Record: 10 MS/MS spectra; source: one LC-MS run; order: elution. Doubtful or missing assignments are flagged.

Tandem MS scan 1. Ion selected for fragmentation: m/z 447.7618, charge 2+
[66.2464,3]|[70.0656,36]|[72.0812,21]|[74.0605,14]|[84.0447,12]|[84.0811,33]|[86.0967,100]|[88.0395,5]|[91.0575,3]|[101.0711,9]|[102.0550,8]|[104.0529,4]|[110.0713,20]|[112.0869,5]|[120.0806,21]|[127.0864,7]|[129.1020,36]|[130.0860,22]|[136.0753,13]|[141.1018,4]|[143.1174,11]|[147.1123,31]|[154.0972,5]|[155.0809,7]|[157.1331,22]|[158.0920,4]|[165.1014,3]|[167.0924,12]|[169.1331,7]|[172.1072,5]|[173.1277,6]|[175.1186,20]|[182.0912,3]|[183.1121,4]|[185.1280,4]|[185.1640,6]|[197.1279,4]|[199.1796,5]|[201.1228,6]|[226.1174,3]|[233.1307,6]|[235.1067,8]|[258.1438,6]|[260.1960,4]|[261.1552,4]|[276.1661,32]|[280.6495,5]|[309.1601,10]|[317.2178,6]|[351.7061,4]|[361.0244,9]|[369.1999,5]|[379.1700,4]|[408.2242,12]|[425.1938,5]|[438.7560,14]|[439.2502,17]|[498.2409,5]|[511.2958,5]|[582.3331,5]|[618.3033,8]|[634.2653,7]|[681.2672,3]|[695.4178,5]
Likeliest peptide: QALAH[+57.0215]GLK 0.90
Calculated mass: 893.5083 Da
Precursor error: +0.8 ppm
Backbone bonds with an ion: 6 of 7
Protein: Aconitate hydratase, mitochondrial (Aco2, Q99KI0)
Organism: Mus musculus
Order not shown by the fragments: Q1-A2
Fragment ions: 84.0447 = Q-NH3 immonium; 84.0811 = K-NH3 immonium; 86.0967 = L/I immonium; 101.0711 = a1; 110.0713 = H immonium; 129.1020 = y1-H2O; 130.0860 = y1-NH3; 147.1123 = y1; 172.1072 = a2; 182.0912 = b2-H2O; 260.1960 = y2; 280.6495 = b5-H2O++; 309.1601 = b6-H2O++; 317.2178 = y3; 438.7560 = precursor-H2O++; 439.2502 = precursor-NH3++; 511.2958 = y4; 582.3331 = y5; 618.3033 = b6-NH3; 695.4178 = y6

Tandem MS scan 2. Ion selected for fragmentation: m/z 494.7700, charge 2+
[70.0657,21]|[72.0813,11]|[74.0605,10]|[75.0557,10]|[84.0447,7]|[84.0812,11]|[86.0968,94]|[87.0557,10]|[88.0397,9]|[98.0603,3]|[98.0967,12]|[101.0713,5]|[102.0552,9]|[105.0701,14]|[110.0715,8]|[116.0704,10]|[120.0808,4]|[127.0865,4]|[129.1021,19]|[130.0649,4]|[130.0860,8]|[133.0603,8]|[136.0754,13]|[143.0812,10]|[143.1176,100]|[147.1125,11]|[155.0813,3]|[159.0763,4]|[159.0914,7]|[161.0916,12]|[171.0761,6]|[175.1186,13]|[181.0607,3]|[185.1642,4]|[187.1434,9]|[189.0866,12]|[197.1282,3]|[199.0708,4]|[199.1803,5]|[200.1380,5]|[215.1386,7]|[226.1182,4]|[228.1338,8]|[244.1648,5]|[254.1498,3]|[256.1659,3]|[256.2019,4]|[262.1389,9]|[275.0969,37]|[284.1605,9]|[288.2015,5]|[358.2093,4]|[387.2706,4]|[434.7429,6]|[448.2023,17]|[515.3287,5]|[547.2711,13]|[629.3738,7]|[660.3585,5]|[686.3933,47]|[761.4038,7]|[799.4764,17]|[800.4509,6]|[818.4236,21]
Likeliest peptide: [+57.0215]-IGTLVGEDK 0.90
Calculated mass: 987.5237 Da
Precursor error: +1.8 ppm
Backbone bonds with an ion: 7 of 8
Protein: NADH dehydrogenase [ubiquinone] 1 alpha subcomplex subunit 12 (Ndufa12, Q7TMF3)
Organism: Mus musculus
Order not shown by the fragments: G6-E7
Fragment ions: 72.0813 = V immonium; 74.0605 = T immonium; 84.0447 = E-H2O immonium; 84.0812 = K-NH3 immonium; 86.0968 = L/I immonium; 88.0397 = D immonium; 102.0552 = E immonium; 129.1021 = y1-H2O; 130.0860 = y1-NH3; 143.1176 = a1; 147.1125 = y1; 159.0763 = internal GT; 187.1434 = internal TL-CO; 197.1282 = internal TL-H2O; 200.1380 = a2; 215.1386 = internal TL; 228.1338 = b2; 262.1389 = y2; 448.2023 = y4; 547.2711 = y5; 660.3585 = y6; 761.4038 = y7; 818.4236 = y8

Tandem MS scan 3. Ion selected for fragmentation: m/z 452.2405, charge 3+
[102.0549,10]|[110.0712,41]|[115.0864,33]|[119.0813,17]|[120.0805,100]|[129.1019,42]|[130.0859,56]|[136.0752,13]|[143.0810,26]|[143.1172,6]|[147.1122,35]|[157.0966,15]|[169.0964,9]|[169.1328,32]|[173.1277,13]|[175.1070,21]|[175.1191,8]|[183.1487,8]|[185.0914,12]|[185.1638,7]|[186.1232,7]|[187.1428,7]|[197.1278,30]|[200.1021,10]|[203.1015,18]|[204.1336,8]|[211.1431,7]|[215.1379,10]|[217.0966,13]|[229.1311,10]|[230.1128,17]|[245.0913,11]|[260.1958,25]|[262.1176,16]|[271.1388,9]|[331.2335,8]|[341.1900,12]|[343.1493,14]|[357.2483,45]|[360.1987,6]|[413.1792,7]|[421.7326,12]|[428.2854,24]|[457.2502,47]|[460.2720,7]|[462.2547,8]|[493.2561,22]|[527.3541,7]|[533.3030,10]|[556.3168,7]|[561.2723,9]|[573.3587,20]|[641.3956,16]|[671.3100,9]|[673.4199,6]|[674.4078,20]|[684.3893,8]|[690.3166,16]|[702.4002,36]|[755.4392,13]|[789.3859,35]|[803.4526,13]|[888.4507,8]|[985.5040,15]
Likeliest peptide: AAAGVPVVEGYHGK 0.99
Calculated mass: 1353.7041 Da
Precursor error: -3.3 ppm
Backbone bonds with an ion: 10 of 13
Protein: Methylcrotonoyl-CoA carboxylase subunit alpha, mitochondrial (Mccc1, Q99MR8)
Organism: Mus musculus
Termini: one end was not made by the enzyme
Order not shown by the fragments: A3-G4, G10-Y11
Fragment ions: 102.0549 = E immonium; 110.0712 = H immonium; 115.0864 = a2; 129.1019 = y1-H2O; 130.0859 = y1-NH3; 136.0752 = Y immonium; 143.0810 = b2; 147.1122 = y1; 186.1232 = a3; 200.1021 = internal AAG; 204.1336 = y2; 271.1388 = b4; 341.1900 = y3; 493.2561 = y9++; 561.2723 = y5; 690.3166 = y6; 789.3859 = y7; 888.4507 = y8; 985.5040 = y9

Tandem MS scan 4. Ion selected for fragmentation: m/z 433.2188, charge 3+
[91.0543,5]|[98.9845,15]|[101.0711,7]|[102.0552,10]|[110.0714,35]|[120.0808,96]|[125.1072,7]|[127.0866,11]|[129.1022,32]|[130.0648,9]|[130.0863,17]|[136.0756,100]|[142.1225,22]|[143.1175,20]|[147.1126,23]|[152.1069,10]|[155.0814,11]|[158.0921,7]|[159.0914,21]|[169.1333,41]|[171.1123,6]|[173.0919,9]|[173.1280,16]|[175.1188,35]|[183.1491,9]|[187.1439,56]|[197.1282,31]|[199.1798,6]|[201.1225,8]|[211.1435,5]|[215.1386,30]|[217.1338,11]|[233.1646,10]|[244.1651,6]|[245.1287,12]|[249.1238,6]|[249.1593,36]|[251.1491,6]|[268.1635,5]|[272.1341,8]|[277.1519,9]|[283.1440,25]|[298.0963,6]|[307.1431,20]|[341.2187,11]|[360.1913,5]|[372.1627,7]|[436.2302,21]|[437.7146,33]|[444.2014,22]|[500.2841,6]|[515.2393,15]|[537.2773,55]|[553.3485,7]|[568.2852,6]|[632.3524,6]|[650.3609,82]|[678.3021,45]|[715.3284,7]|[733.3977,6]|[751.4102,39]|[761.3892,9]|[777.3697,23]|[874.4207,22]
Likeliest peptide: IYFPVYAHC[+57.0215]K 0.99
Calculated mass: 1296.6325 Da
Precursor error: +1.6 ppm
Backbone bonds with an ion: 8 of 9
Protein: Electrogenic aspartate/glutamate antiporter SLC25A12, mitochondrial (Slc25a12, Q8BH59)
Organism: Mus musculus
Termini: one end was not made by the enzyme
Order not shown by the fragments: I1-Y2
Fragment ions: 110.0714 = H immonium; 120.0808 = F immonium; 129.1022 = y1-H2O; 130.0863 = y1-NH3; 136.0756 = Y immonium; 147.1126 = y1; 249.1593 = a2; 277.1519 = b2; 307.1431 = y2; 360.1913 = internal PVY; 437.7146 = y7++; 444.2014 = y3; 515.2393 = y4; 568.2852 = internal PVYAH; 678.3021 = y5; 777.3697 = y6; 874.4207 = y7

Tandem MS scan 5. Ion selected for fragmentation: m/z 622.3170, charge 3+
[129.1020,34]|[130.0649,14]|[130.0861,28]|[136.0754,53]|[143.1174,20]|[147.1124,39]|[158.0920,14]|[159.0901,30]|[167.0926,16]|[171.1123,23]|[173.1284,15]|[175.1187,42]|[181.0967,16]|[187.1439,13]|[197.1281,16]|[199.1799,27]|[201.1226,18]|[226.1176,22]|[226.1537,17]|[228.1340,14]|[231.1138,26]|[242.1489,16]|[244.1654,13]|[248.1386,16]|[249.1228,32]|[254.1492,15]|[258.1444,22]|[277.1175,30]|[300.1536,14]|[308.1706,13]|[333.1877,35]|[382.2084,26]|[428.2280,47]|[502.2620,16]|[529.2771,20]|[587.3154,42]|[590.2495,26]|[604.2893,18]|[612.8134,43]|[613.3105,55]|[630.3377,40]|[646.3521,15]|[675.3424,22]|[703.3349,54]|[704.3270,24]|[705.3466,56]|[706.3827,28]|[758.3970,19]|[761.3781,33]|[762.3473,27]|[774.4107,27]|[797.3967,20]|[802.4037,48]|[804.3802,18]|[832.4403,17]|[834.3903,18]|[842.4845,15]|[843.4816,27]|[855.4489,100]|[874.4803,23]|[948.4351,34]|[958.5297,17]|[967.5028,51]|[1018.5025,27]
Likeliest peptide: RNMGMIVINEGSLDGTR picked at isotope +2 0.99
Calculated mass: 1861.9139 Da
Backbone bonds with an ion: 8 of 16
Protein: Phospholipid-transporting ATPase IA (Atp8a1, P70704)
Organism: Mus musculus
Order not shown by the fragments: R1-M5, G11-D14, G15-T16
Fragment ions: 158.0920 = y1-NH3; 175.1187 = y1; 333.1877 = y3; 590.2495 = b5; 675.3424 = a6; 703.3349 = b6; 705.3466 = y7; 774.4107 = a7; 802.4037 = b7; 834.3903 = y8; 948.4351 = y9

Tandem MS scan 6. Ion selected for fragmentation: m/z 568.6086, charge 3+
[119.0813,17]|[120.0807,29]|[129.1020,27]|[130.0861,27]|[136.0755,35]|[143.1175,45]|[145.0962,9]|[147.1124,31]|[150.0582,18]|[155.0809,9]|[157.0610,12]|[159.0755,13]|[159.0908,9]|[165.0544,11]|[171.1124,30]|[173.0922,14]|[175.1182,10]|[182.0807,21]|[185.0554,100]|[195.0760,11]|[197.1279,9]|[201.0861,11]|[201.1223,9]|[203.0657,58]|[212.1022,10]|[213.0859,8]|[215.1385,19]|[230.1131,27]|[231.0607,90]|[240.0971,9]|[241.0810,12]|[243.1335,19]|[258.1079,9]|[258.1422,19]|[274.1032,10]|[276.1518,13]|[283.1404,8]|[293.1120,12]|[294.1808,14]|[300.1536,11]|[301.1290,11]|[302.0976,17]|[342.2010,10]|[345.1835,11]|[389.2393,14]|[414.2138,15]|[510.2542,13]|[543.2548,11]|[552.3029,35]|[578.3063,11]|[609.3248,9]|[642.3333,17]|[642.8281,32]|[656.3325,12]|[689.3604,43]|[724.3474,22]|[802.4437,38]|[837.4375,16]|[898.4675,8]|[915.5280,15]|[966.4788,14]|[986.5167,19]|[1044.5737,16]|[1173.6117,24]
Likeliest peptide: DN[+0.9840]ATQEEILHYLEK 0.98
Calculated mass: 1702.8050 Da
Precursor error: -0.6 ppm
Backbone bonds with an ion: 11 of 13
Protein: Prosaposin (Psap, Q61207)
Organism: Mus musculus
Order not shown by the fragments: D1-N2, T4-Q5
Fragment ions: 129.1020 = y1-H2O; 130.0861 = y1-NH3; 136.0755 = Y immonium; 145.0962 = internal AT-CO; 147.1124 = y1; 155.0809 = internal AT-H2O; 173.0922 = internal AT; 203.0657 = a2; 212.1022 = internal TQ-H2O; 215.1385 = internal EI-CO; 230.1131 = internal TQ; 231.0607 = b2; 240.0971 = internal QE-H2O; 243.1335 = internal EI; 258.1079 = internal QE; 258.1422 = y2-H2O; 274.1032 = a3; 276.1518 = y2; 301.1290 = internal HY; 302.0976 = b3; 345.1835 = y5++; 389.2393 = y3; 414.2138 = internal LHY; 543.2548 = internal HYLE; 552.3029 = y4; 578.3063 = y9-H2O++; 642.3333 = y10-H2O++; 642.8281 = y10-NH3++; 689.3604 = y5; 802.4437 = y6; 915.5280 = y7; 1044.5737 = y8; 1173.6117 = y9

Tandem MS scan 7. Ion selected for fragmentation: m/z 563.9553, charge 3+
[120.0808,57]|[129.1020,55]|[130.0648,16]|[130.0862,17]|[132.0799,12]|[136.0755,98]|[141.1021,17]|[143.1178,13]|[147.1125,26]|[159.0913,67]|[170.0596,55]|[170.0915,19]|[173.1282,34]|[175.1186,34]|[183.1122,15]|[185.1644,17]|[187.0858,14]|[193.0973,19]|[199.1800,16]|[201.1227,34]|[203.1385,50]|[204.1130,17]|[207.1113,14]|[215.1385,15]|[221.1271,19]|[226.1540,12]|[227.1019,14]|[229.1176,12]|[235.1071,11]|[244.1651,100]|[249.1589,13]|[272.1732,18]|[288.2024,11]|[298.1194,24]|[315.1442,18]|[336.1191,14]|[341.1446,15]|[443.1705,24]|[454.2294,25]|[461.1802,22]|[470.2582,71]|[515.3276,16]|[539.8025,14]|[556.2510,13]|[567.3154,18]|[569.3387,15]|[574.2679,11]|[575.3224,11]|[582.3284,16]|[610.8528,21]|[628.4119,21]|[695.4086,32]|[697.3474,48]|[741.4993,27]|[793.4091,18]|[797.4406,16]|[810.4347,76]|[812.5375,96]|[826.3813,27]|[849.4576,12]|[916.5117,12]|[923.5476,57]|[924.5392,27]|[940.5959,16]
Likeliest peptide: [+57.0215]-GMNTLVGYDLVPEPK 0.65
Fragment ions: 129.1020 = y1-H2O; 130.0862 = y1-NH3; 136.0755 = Y immonium; 147.1125 = y1; 226.1540 = y2-H2O; 244.1651 = y2; 336.1191 = internal GYD; 443.1705 = b4-H2O; 461.1802 = b4; 470.2582 = y4; 556.2510 = b5-H2O; 574.2679 = b5; 797.4406 = y7

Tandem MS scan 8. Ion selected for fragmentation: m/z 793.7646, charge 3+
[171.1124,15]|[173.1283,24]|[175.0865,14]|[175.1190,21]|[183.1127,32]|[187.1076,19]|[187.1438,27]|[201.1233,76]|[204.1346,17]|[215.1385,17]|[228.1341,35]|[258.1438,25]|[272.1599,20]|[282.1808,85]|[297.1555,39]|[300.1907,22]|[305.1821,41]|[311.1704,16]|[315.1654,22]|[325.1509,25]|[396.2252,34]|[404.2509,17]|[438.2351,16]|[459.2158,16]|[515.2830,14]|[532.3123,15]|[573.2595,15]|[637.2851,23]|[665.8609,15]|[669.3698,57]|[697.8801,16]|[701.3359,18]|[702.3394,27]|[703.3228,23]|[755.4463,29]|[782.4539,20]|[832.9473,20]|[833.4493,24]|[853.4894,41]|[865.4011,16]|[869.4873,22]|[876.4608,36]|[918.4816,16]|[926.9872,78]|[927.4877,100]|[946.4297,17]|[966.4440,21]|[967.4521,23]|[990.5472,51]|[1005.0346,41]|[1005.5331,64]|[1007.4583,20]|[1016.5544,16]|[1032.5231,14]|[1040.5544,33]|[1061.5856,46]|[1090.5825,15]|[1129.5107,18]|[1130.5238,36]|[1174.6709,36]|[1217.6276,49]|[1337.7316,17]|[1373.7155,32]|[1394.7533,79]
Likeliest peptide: no confident match

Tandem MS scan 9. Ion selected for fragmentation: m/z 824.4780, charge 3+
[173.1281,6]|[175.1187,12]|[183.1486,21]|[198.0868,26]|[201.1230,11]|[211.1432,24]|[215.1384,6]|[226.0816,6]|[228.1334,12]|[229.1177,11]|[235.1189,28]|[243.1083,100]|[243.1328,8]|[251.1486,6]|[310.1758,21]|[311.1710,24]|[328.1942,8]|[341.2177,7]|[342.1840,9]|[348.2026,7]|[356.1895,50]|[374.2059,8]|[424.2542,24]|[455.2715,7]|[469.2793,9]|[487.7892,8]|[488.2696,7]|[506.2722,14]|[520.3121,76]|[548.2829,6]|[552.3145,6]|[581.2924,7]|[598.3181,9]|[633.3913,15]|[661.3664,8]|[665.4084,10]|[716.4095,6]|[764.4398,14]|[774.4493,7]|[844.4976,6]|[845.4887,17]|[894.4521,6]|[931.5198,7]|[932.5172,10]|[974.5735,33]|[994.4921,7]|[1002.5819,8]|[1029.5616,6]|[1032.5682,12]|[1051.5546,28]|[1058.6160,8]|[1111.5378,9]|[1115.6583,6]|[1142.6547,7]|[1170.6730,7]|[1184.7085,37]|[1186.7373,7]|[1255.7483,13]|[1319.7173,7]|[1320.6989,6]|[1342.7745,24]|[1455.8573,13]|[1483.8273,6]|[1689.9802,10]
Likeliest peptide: [+57.0215]-ANLLEIAPHLSAPLPIMLPLYK 0.70
Fragment ions: 173.1281 = internal LS-CO; 183.1486 = internal PL-CO; 201.1230 = internal LS; 211.1432 = internal PL; 215.1384 = internal LE-CO; 226.0816 = b2-NH3; 228.1334 = internal NL; 235.1189 = internal PH; 243.1083 = b2; 243.1328 = internal LE; 251.1486 = internal HL; 310.1758 = y2; 328.1942 = a3; 341.2177 = internal NLL; 342.1840 = internal PIM; 348.2026 = internal PHL; 356.1895 = b3; 374.2059 = y6-NH3++; 469.2793 = b4; 487.7892 = y8++; 506.2722 = internal PHLSA; 520.3121 = y4; 581.2924 = b5-NH3; 598.3181 = b5; 633.3913 = y5; 665.4084 = internal PLPIML; 764.4398 = y6; 845.4887 = y15++; 974.5735 = y8; 1058.6160 = y19++; 1184.7085 = y10; 1255.7483 = y11; 1342.7745 = y12; 1455.8573 = y13; 1689.9802 = y15

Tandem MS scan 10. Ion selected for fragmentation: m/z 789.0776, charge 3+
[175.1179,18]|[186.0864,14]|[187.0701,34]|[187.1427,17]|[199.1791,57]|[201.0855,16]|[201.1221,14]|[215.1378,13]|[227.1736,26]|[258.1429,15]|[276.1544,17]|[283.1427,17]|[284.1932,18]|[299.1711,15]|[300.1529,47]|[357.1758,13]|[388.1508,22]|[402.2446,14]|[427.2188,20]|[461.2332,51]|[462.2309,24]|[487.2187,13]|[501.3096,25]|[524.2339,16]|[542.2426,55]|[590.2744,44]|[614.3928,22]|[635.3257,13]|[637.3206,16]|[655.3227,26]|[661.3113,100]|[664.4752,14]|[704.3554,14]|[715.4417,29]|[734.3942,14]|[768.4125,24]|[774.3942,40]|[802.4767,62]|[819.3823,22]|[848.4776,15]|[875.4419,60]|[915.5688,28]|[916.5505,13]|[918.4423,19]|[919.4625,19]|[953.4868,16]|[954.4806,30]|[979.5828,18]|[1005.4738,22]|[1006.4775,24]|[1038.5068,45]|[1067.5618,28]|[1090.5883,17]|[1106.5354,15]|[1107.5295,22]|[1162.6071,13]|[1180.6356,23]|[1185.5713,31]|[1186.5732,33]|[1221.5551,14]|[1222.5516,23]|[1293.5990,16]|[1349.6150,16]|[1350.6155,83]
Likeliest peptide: Q[+0.9840]GLLPSLEDLLFYTIAEGQEK 0.95
Calculated mass: 2364.2101 Da
Precursor error: +0.4 ppm
Backbone bonds with an ion: 12 of 20
Protein: Glutaminase kidney isoform, mitochondrial (Gls, D3Z7P3)
Organism: Mus musculus
Order not shown by the fragments: Q1-G2, L4-D9, G18-Q19, E20-K21
Fragment ions: 187.0701 = b2; 258.1429 = y2-H2O; 276.1544 = y2; 284.1932 = internal GLL; 300.1529 = b3; 427.2188 = internal PSLE; 461.2332 = y4; 542.2426 = internal PSLED; 590.2744 = y5; 655.3227 = internal PSLEDL; 661.3113 = y6; 774.3942 = y7; 875.4419 = y8; 919.4625 = y16-H2O++; 954.4806 = b9; 1038.5068 = y9; 1067.5618 = b10; 1180.6356 = b11; 1185.5713 = y10; 1186.5732 = y10 isotope

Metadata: organism=Mus musculus. Experimental condition: genotype: wild type. The digesting enzyme was trypsin. Fragmentation: HCD; instrument: Q Exactive Plus.